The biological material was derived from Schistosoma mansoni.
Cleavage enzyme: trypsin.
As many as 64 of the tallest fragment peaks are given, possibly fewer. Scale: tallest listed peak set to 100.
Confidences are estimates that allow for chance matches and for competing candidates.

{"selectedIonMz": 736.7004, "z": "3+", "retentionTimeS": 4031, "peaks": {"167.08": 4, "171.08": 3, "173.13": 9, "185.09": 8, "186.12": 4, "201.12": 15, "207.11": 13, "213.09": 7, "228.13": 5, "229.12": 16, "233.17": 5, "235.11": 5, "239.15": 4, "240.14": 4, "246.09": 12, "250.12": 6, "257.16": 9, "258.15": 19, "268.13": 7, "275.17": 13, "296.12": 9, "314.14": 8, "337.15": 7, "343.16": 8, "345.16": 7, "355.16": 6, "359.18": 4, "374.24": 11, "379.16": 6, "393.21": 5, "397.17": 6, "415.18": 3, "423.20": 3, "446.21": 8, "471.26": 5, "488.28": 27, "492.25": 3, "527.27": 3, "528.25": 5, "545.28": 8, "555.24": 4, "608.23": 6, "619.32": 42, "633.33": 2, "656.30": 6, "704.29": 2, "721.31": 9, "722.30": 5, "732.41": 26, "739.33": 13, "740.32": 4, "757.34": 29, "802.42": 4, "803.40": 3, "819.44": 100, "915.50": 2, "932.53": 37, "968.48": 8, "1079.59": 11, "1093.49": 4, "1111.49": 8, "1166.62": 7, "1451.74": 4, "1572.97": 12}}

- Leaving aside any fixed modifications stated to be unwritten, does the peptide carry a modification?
  The answer is no.

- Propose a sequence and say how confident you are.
  IDNPDTTPSTSFLSIMNVQK
Confidence in the match: 99%
Alternative assignments: none

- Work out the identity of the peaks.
  275.17 y2+; 374.24 y3+; 488.28 y4+; 619.32 y5+; 732.41 y6+; 819.44 y7+; 932.53 y8+; 1079.59 y9+; 1166.62 y10+; 229.12 b2+; 343.16 b3+; 555.24 b5+; 656.30 b6+; 757.34 b7+; 257.16 y2-H2O+; 258.15 y2-NH3+; 471.26 y4-NH3+; 802.42 y7-NH3+; 915.50 y8-NH3+; 739.33 b7-H2O+; 740.32 b7-NH3+; 1111.49 b11-H2O+; 201.12 a2+; 167.08 internal PS-H2O; 185.09 internal PS; 207.11 internal SF-CO; 213.09 internal PD; 228.13 internal VQ; 235.11 internal SF; 246.09 internal MN; 296.12 internal PDT-H2O; 314.14 internal PDT; 345.16 internal MNV; 359.18 internal IMN; 415.18 internal PDTT; 446.21 internal SIMN; 633.33 internal PSTSFL

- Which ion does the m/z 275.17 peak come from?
  Peak at m/z 275.17, assigned y2+: the last 2 residues (QK), charge 1+.